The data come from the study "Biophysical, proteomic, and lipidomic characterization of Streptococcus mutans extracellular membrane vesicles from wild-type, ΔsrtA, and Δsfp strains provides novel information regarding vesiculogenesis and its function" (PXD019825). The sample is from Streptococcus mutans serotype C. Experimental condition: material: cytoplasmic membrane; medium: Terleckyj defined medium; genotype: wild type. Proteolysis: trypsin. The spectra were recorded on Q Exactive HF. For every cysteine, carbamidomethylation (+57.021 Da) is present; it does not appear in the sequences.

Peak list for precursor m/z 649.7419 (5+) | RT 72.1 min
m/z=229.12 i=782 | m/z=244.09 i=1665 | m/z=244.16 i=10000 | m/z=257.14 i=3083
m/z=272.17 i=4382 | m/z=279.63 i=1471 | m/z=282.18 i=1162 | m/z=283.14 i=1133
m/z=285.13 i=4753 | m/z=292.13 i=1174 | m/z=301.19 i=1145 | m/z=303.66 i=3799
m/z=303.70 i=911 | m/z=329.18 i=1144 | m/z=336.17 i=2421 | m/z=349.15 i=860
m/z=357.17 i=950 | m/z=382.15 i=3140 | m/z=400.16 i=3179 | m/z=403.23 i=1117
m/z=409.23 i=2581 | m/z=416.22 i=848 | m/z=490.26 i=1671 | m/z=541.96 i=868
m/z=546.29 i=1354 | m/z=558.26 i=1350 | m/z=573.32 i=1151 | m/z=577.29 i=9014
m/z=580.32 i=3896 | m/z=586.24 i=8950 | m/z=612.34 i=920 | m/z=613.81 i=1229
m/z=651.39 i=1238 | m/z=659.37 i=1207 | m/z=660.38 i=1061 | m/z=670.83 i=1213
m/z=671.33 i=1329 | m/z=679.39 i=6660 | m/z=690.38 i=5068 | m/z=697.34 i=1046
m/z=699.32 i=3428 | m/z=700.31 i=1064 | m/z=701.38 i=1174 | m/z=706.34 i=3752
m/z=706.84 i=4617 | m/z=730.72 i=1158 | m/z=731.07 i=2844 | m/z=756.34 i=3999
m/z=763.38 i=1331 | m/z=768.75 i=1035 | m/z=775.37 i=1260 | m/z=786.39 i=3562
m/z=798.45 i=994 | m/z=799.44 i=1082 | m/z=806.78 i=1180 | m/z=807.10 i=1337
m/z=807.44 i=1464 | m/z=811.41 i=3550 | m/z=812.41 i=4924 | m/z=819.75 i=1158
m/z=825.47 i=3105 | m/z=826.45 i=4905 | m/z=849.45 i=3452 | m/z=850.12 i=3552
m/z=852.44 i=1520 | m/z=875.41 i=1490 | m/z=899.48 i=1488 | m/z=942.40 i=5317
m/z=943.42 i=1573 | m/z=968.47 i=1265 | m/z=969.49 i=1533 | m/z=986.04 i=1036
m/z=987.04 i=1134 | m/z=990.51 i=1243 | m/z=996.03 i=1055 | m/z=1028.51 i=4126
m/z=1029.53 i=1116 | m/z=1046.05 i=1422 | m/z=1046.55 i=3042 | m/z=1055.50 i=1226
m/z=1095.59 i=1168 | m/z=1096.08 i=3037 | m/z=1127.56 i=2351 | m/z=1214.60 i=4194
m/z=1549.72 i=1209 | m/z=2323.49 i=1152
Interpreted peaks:
y4 403.23
y5 +S 490.26
y6 +S 577.29
y7 +I 690.38
y19^2 1046.05
y20^2 +V 1095.59
y20^3 730.72
y22^3 +DI 806.78
y24^3 +GA 849.45
b2 +HF 285.13
b3 +D 400.16
b4 +W 586.24
b5 +L 699.32
b6 +G 756.34
b8 +AD 942.40
b9 +I 1055.50
b22^3 852.44
y11-NH3^2 546.29
y18-NH3^2 987.04
b3-H2O 382.15
a2 257.14
a5 671.33
GAD internal 244.09
LGAD internal 357.17
y19^2 13C 1046.55
Peptide candidates:
* HFDWLGADIVTEKNEKRPVYGVISSNAAK - probable
Mods: none | Formula: C146H226N40O44 | Precursor mass error: +1.7 ppm | Bonds covered: 13 of 28 | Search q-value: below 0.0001 | Species: Streptococcus mutans